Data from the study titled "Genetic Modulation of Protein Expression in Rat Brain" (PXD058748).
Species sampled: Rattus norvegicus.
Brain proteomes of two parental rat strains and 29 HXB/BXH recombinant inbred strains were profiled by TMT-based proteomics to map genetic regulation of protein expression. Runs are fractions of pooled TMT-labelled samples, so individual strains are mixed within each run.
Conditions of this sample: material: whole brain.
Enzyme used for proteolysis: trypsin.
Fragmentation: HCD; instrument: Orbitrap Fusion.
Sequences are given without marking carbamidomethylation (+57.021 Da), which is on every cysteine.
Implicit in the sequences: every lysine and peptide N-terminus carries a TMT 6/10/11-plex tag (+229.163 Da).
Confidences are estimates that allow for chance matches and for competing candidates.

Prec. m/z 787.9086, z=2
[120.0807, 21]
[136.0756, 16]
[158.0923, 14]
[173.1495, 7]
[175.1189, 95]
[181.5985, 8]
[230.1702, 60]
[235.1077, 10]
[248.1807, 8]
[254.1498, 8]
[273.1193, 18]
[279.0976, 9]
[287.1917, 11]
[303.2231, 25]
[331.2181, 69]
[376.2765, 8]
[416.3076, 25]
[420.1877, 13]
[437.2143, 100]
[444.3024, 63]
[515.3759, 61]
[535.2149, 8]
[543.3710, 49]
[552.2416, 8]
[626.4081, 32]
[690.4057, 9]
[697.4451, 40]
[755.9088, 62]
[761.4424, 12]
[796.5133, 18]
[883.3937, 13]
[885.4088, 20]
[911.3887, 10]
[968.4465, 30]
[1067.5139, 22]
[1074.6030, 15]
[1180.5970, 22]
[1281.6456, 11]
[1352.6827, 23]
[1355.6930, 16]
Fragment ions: 437.2143: y3, 175.1189: y1, 331.2181: b1, 444.3024: b2, 755.9088: parent-CH4SO 2+, 515.3759: a3, 230.1702: cleaved tag, 543.3710: b3, 697.4451: b5-CH4SO, 626.4081: b4-CH4SO, 968.4465: y8-CH4SO, 416.3076: a2, 303.2231: a1, 1067.5139: y9-CH4SO, 1180.5970: y10-CH4SO, 120.0807: imm F, 885.4088: y7, 796.5133: b6-CH4SO, 273.1193: y2-NH3, 136.0756: imm Y, 1074.6030: b8-CH4SO, 158.0923: y1-NH3, 420.1877: y3-NH3, 761.4424: b5, 279.0976: int. YD, 690.4057: b4, 535.2149: y4-NH3, 552.2416: y4
Proposed peptide: TLVM(ox)AVYDFDR
Confidence in the match: 99%
Chemical formula: C68[13C]4H112N15[15N]O21S; Calculated monoisotopic mass: 1573.8013 Da; Explained intensity: 88%; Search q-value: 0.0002; Order taken from the database: V6-Y7, F9-D10